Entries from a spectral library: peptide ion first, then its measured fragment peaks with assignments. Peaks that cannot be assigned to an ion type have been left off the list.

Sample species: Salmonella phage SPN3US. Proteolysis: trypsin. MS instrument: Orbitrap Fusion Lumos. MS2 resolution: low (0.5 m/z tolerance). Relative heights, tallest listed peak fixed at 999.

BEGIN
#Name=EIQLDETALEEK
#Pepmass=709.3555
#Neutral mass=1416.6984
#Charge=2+
mass	int	Ion
129.20	662	y1-H2O
147.12	413	y1
215.26	999	a2
225.21	499	b2-H2O
276.22	317	y2
353.19	754	b3-H2O
371.18	272	b3
387.22	230	y3-H2O
405.27	254	y3
518.29	377	y4
589.33	206	y5
690.41	294	y6
934.38	357	y8
END
Probability correct: 99%

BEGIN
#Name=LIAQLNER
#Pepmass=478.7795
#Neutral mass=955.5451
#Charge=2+
mass	int	Ion
175.23	111	y1
199.17	656	a2
227.23	186	b2
298.31	34	b3
401.25	32	y3-NH3
418.27	87	y3
514.25	27	y4-NH3
531.32	191	y4
659.38	145	y5
713.42	31	y6-NH3
730.36	999	y6
731.50	67	y6 iso1
843.49	88	y7
END
Probability correct: 99%

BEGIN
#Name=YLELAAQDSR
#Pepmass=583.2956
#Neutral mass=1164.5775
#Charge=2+
mass	int	Ion
175.18	320	y1
249.22	999	a2
262.22	430	y2
277.20	463	b2
377.29	124	y3
406.24	235	b3
505.28	160	y4
574.56	517	parent-H2O(2+)
576.30	401	y5
647.32	614	y6
760.40	459	y7
889.43	854	y8
890.44	108	y8 iso1
1002.50	119	y9
END
Probability correct: 99%

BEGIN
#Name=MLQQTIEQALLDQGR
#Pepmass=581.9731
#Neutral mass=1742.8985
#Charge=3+
mass	int	Ion
157.15	96	y1-H2O
175.21	111	y1
217.22	204	a2
245.25	117	b2
294.68	90	y5(2+)
360.26	507	y3
373.26	148	b3
422.94	183	b7(2+)
475.31	684	y4
501.36	119	b4
522.41	129	b9(2+)
588.35	999	y5
589.31	104	y5 iso1
602.30	207	b5
697.43	192	b6-H2O
701.40	579	y6
702.42	92	y6 iso1
715.37	154	b6
772.45	397	y7
844.41	98	b7
883.45	94	y8-NH3
900.47	134	y8
1043.56	133	b9
END
Probability correct: 99%